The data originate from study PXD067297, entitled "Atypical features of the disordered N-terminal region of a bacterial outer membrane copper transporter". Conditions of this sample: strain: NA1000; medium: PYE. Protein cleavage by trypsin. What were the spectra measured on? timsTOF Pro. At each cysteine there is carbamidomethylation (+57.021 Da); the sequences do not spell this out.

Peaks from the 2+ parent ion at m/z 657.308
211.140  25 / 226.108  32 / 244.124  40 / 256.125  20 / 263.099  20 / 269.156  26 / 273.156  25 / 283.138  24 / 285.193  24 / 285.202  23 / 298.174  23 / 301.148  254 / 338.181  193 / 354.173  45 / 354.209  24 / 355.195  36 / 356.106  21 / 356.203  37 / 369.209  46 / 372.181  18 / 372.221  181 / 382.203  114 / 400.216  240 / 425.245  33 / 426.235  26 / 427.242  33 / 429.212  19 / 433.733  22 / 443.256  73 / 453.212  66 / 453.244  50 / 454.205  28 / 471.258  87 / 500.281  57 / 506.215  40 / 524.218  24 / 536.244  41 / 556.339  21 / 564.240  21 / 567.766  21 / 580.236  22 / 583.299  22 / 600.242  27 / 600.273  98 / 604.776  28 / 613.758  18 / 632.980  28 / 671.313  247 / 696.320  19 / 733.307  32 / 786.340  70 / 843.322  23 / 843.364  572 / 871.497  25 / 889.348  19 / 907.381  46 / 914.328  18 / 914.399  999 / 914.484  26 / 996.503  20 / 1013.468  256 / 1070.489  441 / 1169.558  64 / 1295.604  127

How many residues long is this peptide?
Residue count: 13.

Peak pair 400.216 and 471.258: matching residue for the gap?
Observed 71.042, residue mass 71.037, matched to alanine (A).

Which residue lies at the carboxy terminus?
R, arginine.

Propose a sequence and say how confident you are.
SGVGVAGDAFDYR
Confidence: secure

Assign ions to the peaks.
273.16: a4; 283.14: b4-H2O; 301.15: b4; 338.18: y2; 372.22: a5; 382.20: b5-H2O; 400.22: b5; 453.21: y3; 453.24: b6-H2O; 471.26: b6; 600.27: y4; 671.31: y5; 696.32: b9-H2O; 786.34: y6; 843.36: y7; 914.40: y8; 1013.47: y9; 1070.49: y10; 1169.56: y11